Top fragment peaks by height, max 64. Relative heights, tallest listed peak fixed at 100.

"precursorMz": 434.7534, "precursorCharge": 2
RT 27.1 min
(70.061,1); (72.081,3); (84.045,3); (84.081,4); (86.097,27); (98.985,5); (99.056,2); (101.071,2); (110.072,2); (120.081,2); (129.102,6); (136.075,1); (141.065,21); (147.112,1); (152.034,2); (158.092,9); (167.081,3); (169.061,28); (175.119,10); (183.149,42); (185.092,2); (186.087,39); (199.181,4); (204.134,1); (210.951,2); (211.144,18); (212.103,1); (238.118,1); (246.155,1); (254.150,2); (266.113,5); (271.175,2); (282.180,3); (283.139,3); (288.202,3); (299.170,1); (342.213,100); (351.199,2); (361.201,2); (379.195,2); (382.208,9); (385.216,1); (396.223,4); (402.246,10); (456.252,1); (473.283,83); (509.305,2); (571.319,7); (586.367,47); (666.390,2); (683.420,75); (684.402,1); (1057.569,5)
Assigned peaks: 342.21 (y6++), 473.28 (y4), 683.42 (y6), 586.37 (y5), 183.15 (internal PL-CO), 186.09 (b2), 169.06 (b2-NH3), 86.10 (immonium L/I), 211.14 (internal PL), 175.12 (y1), 402.25 (y3), 158.09 (a2), 266.11 (b3-NH3), 396.22 (b4), 283.14 (b3), 288.20 (y2), 282.18 (internal PLA), 271.18 (y2-NH3), 666.39 (y6-NH3), 509.31 (internal PLANI), 379.20 (b4-NH3), 385.22 (y3-NH3), 456.25 (y4-NH3), 299.17 (internal LAN), 212.10 (internal NP)
ID: ANPLANIR
How sure: 99%
Modified residues: none
Elemental formula: C37H65N13O11
Theoretical neutral mass: 867.4926 Da
Error: -0.5 ppm
Share of listed intensity explained: 84%
Backbone bonds with an ion: 6 of 7
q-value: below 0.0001
Species: Sordaria macrospora
Stretches of unproven order: A1-N2

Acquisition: The analysed material came from Sordaria macrospora. The peptides result from digestion with trypsin.